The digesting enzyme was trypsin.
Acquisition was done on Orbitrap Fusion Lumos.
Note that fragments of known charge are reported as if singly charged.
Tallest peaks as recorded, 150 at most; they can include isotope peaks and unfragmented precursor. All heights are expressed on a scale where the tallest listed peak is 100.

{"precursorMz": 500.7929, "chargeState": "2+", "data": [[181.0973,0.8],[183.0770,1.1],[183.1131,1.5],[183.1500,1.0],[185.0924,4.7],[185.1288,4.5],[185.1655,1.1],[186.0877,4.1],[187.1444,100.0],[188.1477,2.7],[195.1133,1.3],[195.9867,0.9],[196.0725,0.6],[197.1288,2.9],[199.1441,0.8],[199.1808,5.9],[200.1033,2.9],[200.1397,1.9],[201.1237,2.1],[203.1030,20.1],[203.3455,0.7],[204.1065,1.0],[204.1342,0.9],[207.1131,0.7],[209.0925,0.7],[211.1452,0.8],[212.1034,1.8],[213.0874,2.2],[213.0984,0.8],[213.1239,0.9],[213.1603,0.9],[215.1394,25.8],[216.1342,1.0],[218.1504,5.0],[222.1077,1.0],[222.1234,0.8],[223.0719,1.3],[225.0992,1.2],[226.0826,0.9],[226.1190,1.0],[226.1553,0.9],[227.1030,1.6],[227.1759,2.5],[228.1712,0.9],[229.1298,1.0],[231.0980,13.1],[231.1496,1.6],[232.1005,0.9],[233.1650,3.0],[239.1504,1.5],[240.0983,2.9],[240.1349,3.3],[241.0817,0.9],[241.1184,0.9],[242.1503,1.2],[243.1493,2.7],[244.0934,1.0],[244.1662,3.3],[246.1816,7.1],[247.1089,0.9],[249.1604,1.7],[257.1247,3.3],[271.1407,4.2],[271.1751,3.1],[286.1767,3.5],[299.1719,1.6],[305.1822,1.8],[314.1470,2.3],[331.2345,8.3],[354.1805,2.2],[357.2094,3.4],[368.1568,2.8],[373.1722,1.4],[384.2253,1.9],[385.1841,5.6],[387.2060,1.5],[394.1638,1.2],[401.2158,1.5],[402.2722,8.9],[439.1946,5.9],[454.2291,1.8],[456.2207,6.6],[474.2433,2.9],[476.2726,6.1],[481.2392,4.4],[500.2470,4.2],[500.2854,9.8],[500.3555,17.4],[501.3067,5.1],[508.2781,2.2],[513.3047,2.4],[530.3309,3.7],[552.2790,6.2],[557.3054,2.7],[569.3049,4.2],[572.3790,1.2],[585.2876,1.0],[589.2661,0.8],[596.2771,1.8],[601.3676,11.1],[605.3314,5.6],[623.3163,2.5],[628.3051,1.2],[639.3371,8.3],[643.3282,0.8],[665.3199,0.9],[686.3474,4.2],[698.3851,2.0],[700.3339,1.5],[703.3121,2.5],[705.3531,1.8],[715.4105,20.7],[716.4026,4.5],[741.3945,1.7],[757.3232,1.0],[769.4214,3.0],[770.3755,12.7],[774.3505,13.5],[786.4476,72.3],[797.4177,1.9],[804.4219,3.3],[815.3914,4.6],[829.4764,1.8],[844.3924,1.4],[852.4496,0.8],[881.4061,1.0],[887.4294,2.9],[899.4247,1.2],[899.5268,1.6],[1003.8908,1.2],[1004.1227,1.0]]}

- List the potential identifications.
  TLANAQALAK (99%)

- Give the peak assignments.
  y2 at 218.1504, y3 at 331.2345, y4 at 402.2722, y5 at 530.3309, y6 at 601.3676, y7 at 715.4105, y8 at 786.4476, y9 at 899.5268, b2 at 215.1394, b3 at 286.1767, y2-H2O at 200.1397, y2-NH3 at 201.1237, y5-NH3 at 513.3047, y7-NH3 at 698.3851, y8-NH3 at 769.4214, b2-H2O at 197.1288, b5-NH3 at 454.2291, a2 at 187.1444, internal LA at 185.1288, internal AN at 186.0877, internal AQ at 200.1033, internal ANA at 257.1247, internal AQA at 271.1407, internal LAN at 299.1719, internal NAQ at 314.1470, internal AQAL at 384.2253, internal ANAQ at 385.1841, a2+i at 188.1477, y7+i at 716.4026

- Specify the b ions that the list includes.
  b2 and b3.

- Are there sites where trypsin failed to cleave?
  Missed cleavages: none.

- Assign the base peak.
  The ion observed at m/z 187.1444 is a2. It represents the first 2 residues (TL), charge 1+, minus CO.

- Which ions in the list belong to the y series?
  y2, y3, y4, y5, y6, y7, y8 and y9.